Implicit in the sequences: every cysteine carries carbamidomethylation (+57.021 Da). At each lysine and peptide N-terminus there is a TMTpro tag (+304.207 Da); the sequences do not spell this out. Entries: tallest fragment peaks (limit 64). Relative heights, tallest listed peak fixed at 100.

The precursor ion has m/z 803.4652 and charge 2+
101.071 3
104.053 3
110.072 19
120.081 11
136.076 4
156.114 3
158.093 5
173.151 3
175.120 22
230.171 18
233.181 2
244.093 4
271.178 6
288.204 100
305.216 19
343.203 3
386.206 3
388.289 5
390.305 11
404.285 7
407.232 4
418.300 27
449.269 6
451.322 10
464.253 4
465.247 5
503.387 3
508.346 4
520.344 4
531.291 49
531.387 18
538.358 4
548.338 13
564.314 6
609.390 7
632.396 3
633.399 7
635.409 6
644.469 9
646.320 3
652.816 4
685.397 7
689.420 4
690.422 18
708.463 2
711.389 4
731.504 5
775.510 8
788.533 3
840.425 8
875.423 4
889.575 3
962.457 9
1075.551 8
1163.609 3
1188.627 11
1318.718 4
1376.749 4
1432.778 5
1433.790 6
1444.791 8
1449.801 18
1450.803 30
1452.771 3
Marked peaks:
175.120 y1+ +R
288.204 y2+ +L
531.291 y5+ +GAD
646.320 y6+ +D
875.423 y9+ +GTA
962.457 y10+ +S
1075.551 y11+ +L
1188.627 y12+ +L
418.300 b1+ +L
531.387 b2+ +L
644.469 b3+ +L
731.504 b4+ +S
788.533 b5+ +G
889.575 b6+ +T
1318.718 b11+
158.093 y1-NH3+
271.178 y2-NH3+
386.206 y3-NH3+
390.305 a1+
503.387 a2+
244.093 ADG internal
305.216 cleaved tag
Leading candidate: LLLSGTADGADLR
Confidence in the match: high, 99%
Runners-up: -
Mods: only the fixed ones | Formula: C63[13C]7H121N17[15N]2O23 | Error: +6.2 ppm | Share of listed intensity explained: 53% | Cleavages seen: 10 of 12 | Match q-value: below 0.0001 | Protein match: Ankyrin repeat domain-containing protein 17 (Ankrd17, Q99NH0) | Residues: 149-161 | Order not fixed by the main ion series: G9-D11

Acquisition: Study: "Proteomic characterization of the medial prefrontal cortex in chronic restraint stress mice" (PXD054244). Sampled organism(s): Mus musculus. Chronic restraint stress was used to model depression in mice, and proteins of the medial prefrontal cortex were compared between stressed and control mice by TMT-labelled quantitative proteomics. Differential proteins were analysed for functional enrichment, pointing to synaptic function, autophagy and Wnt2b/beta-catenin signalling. Conditions of this sample: material: medial prefrontal cortex. Cleaved with trypsin. Acquired on Orbitrap Fusion Lumos.